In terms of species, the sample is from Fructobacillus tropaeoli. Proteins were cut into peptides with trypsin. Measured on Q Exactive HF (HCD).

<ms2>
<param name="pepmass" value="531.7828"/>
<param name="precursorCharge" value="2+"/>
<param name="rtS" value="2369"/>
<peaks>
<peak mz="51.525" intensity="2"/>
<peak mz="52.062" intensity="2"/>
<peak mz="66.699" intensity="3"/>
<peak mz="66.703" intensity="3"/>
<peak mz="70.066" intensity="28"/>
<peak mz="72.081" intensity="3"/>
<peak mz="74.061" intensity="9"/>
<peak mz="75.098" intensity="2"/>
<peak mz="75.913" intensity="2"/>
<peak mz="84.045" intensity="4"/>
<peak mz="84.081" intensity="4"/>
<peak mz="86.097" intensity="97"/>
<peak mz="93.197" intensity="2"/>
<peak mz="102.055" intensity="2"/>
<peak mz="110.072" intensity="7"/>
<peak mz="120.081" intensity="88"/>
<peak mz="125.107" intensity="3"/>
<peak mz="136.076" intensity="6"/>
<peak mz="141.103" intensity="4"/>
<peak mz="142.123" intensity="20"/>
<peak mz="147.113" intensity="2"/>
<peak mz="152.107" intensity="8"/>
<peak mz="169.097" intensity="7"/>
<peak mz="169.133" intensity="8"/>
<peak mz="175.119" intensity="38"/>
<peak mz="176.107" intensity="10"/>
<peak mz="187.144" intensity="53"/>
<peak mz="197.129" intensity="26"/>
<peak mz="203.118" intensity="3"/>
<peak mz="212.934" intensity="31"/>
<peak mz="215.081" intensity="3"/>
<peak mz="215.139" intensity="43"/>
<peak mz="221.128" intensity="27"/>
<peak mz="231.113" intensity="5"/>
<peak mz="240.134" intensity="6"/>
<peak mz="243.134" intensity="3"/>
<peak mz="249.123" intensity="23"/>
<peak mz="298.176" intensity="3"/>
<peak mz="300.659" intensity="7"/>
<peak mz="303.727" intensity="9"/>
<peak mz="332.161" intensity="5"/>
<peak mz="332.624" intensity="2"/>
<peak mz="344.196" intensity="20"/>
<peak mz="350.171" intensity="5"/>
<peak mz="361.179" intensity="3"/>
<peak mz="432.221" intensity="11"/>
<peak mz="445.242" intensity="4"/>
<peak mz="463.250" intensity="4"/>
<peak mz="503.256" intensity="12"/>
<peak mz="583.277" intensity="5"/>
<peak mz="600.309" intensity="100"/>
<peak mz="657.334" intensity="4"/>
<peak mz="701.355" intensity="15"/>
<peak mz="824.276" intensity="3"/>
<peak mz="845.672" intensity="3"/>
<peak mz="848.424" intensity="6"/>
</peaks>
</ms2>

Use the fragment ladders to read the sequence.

Precursor m/z 531.7828 at 2+ works out to 1061.551 Da neutral mass.

y ions in order from the C-terminus, measured from water plus a proton (19.018):
y1 175.119: +156.101 = R
y 361.179: +186.060 = possibly W, or A + D, or E + G (order not shown)
y 432.221: +71.042 = A
y 503.256: +71.035 = A
y 600.309: +97.053 = P
y 701.355: +101.046 = T
y 848.424: +147.069 = F
From the last y ion up to MH+: 214.13 = possibly L/I + T (order not shown)

b ions read from the N-terminal end; the starting point is a proton (1.007):
b2 215.139: +214.132 = possibly L/I + T (order not shown)
b4 463.250: +248.111 = possibly F + T (order not shown)

That gives <gap 214.132>FTPAA<gap 186.060>R; these steps do not settle the rest.

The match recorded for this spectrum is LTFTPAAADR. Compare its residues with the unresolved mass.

214.132 = LT (calculated 214.132)
186.060 = AD (calculated 186.064)
The whole peptide comes to 1061.551 Da, against 1061.551 measured.

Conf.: secure, 99%
Fragment matches: [(175.119, "y1"), (361.179, "y3"), (432.221, "y4"), (503.256, "y5"), (600.309, "y6"), (300.659, "y6++"), (701.355, "y7"), (848.424, "y8"), (215.139, "b2"), (463.250, "b4"), (583.277, "y6-NH3"), (197.129, "b2-H2O"), (344.196, "b3-H2O"), (445.242, "b4-H2O"), (187.144, "a2"), (141.103, "internal PA-CO"), (169.097, "internal PA"), (221.128, "internal TF-CO"), (231.113, "internal TF-H2O"), (240.134, "internal PAA"), (249.123, "internal TF"), (332.161, "internal TFT-H2O"), (350.171, "internal TFT"), (70.066, "immonium P"), (74.061, "immonium T"), (86.097, "immonium L/I"), (120.081, "immonium F")]